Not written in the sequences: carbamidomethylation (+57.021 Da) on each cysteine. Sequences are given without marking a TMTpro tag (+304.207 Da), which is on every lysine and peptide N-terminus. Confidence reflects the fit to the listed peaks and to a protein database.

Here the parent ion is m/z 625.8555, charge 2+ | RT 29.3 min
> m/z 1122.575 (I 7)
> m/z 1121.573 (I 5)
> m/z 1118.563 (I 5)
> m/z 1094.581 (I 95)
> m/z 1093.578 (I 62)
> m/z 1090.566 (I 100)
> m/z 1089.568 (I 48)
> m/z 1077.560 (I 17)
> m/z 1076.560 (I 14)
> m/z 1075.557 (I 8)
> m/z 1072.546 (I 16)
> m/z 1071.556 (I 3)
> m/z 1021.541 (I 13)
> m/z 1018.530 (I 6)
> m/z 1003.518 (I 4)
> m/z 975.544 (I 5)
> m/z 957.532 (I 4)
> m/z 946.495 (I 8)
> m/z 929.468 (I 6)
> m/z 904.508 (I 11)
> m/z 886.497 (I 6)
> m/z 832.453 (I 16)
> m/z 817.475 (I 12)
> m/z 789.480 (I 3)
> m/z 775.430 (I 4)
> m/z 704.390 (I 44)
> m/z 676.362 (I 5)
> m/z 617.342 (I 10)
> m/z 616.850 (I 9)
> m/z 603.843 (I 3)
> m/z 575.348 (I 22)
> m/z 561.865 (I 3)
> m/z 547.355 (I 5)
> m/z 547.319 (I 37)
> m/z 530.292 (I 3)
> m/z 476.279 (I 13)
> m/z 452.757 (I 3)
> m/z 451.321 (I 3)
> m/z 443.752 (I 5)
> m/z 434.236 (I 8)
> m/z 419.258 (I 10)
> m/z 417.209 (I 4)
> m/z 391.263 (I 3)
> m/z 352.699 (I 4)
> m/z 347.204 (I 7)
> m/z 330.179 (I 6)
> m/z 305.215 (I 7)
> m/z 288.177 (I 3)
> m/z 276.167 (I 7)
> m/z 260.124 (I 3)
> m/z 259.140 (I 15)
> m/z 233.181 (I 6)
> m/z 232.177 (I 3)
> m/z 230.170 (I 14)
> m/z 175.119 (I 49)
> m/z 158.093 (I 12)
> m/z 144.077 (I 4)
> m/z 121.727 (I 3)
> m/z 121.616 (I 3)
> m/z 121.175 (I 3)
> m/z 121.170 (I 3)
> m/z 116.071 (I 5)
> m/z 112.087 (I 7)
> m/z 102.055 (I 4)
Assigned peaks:
  175.12 y(1)
  276.17 y(2)
  347.20 y(3)
  434.24 y(4)
  547.32 y(5)
  676.36 y(6)
  775.43 y(7)
  832.45 y(8)
  419.26 b(1)
  476.28 b(2)
  575.35 b(3)
  704.39 b(4)
  817.48 b(5)
  904.51 b(6)
  975.54 b(7)
  158.09 y(1)-NH3
  259.14 y(2)-NH3
  330.18 y(3)-NH3
  417.21 y(4)-NH3
  530.29 y(5)-NH3
  886.50 b(6)-H2O
  957.53 b(7)-H2O
  391.26 a(1)
  547.36 a(3)
  789.48 a(5)
  616.85 p-H2O^2+
  617.34 p-NH3^2+
  260.12 int. SAT
  102.06 imm(E)
  112.09 imm(R-NH3)
  305.22 whole tag
Top candidate: NGVELSATR (99%)
Modified residues: only the fixed ones
Elemental formula: C46[13C]7H92N14[15N]2O18
Monoisotopic mass: 1249.6951 Da
Precursor error: +1.1 ppm
Backbone bonds with an ion: 8 of 8
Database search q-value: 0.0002
Organism: Homo sapiens
Neutral mass: 1249.696 Da
Residues the ladder does not order: none

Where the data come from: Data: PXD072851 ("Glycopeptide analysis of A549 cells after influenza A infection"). Cells lysed in strong lysis buffer, trypsin digestion, TMT labelling, glycopeptide enrichment with phenylboronic acid beads (glyco proteome), off-line pre-fractionation, nano-LC-MS/MS on Orbitrap (Q Exactive Plus / Exploris 480). Sample details: organism: Homo sapiens; influenza A virus; strain: A549; material: cells; fraction: F14. The sample was digested using trypsin. The experiment used HCD for fragmentation.